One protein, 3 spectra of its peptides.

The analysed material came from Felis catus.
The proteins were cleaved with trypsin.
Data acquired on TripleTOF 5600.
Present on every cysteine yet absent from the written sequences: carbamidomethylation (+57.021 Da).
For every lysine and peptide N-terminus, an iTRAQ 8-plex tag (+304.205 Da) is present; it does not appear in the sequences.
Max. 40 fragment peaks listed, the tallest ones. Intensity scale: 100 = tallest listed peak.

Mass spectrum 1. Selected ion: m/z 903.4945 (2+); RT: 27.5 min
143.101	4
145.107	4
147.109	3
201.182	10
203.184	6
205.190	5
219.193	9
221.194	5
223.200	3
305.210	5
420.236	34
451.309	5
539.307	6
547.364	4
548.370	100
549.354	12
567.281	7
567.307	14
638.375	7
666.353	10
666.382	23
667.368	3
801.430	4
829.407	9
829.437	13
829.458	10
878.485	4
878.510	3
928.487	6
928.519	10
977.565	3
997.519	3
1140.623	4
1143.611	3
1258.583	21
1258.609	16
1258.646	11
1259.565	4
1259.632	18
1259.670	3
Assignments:
cleaved tag: 305.21
b1: 420.24
a2: 539.31
y2: 548.37
b2: 567.31
a3: 638.38
b3: 666.38
b4: 829.44
y5: 878.49
b5: 928.52
y6: 977.57
b6-H2O: 997.52
y7: 1140.62
b7: 1143.61
b8: 1258.61
Sequence: DFVYVSQDPK
Reliability: 99%
Other contenders: none

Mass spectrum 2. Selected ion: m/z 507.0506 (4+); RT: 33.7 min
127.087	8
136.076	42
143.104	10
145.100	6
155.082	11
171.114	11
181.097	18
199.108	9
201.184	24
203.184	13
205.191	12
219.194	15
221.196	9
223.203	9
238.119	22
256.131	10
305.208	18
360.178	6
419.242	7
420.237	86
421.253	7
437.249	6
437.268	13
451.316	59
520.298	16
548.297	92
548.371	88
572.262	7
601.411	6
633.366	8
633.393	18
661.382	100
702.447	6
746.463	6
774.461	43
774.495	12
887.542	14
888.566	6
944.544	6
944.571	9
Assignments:
internal GP-CO: 127.09
Y immonium: 136.08
internal GP: 155.08
internal LG: 171.11
internal PT-H2O: 181.10
internal PT: 199.11
internal GPT-H2O: 238.12
internal GPT: 256.13
b1: 420.24
y1: 451.32
a2: 520.30
b2: 548.30
y2: 548.37
a3: 633.39
b3: 661.38
y4-H2O: 702.45
a4: 746.46
b4: 774.46
b5: 887.54
b6: 944.57
Sequence: DQLLLGPTYATPK
Reliability: 99%
Other contenders: none

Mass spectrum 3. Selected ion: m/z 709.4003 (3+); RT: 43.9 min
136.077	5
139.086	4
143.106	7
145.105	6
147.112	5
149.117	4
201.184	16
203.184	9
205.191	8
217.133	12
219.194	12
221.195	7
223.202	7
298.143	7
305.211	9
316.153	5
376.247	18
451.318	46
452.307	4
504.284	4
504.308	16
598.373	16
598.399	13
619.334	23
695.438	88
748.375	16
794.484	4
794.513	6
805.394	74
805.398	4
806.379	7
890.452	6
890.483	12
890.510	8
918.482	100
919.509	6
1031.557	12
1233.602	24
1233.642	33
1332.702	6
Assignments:
cleaved tag: 305.21
internal LSD: 316.15
b1: 376.25
y1: 451.32
b2: 504.31
b3: 619.33
y3: 695.44
b4: 748.38
y4: 794.51
b5: 805.40
a6: 890.48
b6: 918.48
b7: 1031.56
b10: 1332.70
Sequence: AQDEGLLSDVVPFK
Reliability: 99%
Other contenders: none

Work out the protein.
Trifunctional enzyme subunit beta, mitochondrial (HADHB, A0ABI7XL76).

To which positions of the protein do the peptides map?
AQDEGLLSDVVPFK (290-303), DFVYVSQDPK (374-383), DQLLLGPTYATPK (384-396).

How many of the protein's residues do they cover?
37 of its 509 residues (7%).